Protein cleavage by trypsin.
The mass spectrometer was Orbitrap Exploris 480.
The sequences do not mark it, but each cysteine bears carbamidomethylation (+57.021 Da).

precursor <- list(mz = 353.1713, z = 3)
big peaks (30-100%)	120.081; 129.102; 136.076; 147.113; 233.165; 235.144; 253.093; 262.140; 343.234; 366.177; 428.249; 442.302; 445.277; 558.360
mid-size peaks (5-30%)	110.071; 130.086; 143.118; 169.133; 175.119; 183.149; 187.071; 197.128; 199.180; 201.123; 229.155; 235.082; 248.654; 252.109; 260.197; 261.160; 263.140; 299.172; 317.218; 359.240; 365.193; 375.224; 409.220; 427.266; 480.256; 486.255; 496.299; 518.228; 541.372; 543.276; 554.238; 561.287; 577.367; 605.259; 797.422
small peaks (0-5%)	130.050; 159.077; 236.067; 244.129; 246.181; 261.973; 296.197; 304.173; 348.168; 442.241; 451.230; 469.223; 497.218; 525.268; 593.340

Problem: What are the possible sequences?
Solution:
* DHLMGELDK: 0.99

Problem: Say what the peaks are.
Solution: {"immonium H": 110.071, "y1-18": 129.102, "y1-17": 130.086, "y1": 147.113, "b2-18": 235.082, "y2-18": 244.129, "b2": 253.093, "y2": 262.140, "b3-18": 348.168, "b3": 366.177, "y3": 375.224, "a4": 469.223, "y4-18": 486.255, "b4": 497.218, "y5-18": 543.276, "b5": 554.238, "y5": 561.287}

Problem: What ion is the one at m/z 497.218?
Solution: That's b4 at m/z 497.218, in other words the first 4 residues (DHLM), charge 1+.

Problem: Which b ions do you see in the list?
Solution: b2, b3, b4 and b5.

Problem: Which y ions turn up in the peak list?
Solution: y1, y2, y3 and y5.